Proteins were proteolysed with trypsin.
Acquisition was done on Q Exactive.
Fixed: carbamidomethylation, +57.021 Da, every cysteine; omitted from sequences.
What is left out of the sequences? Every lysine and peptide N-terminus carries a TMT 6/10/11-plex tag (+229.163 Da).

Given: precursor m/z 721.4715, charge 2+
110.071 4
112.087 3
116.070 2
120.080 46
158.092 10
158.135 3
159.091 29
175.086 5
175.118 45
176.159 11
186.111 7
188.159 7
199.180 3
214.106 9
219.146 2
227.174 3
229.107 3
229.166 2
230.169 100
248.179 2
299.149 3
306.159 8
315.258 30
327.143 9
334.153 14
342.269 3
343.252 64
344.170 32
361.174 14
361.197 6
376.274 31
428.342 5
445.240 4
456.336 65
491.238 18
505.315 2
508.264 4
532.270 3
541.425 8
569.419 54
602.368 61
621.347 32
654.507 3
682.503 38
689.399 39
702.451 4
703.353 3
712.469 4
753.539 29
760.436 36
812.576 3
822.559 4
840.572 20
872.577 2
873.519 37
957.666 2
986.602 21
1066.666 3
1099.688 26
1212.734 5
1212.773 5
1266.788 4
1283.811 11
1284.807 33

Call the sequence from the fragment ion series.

With m/z 721.4715 and charge 2+, the precursor has a neutral mass of 1440.928 Da.

In the y series, reading runs from the C-terminus and begins at water plus a proton (19.018):
y1 376.274: +357.256 = K(+229.16)
y2 505.315: +129.041 = E
y3 602.368: +97.053 = P
y4 689.399: +87.031 = S
y5 760.436: +71.037 = A
y6 873.519: +113.083 = L/I
y7 986.602: +113.083 = L/I
y8 1099.688: +113.086 = L/I
From the last y ion up to MH+: 342.25 = L/I with the terminal +229.16

Here is the b series, read from the N-terminus and starting from a proton (1.007):
b1 343.252: +342.245 = L/I with the terminal +229.16
b2 456.336: +113.084 = L/I
b3 569.419: +113.083 = L/I
b4 682.503: +113.084 = L/I
b5 753.539: +71.036 = A
b6 840.572: +87.033 = S
b8 1066.666: +226.094 = possibly E + P
Whole peptide (MH+, less water) minus the last b ion: 357.26 = K(+229.16)

With a calculated mass of 1440.932 Da, ILILASPEK is the matched peptide. Caveat: nothing in these steps tells L from I.

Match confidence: near certain
Assigned peaks:
199.180: internal LI-CO
227.174: internal LI
230.169: cleaved tag
315.258: a1
343.252: b1
376.274: y1
428.342: a2
456.336: b2
505.315: y2
541.425: a3
569.419: b3
602.368: y3
654.507: a4
682.503: b4
689.399: y4
712.469: prec-H2O++
753.539: b5
760.436: y5
812.576: a6
822.559: b6-H2O
840.572: b6
873.519: y6
986.602: y7
1066.666: b8
1099.688: y8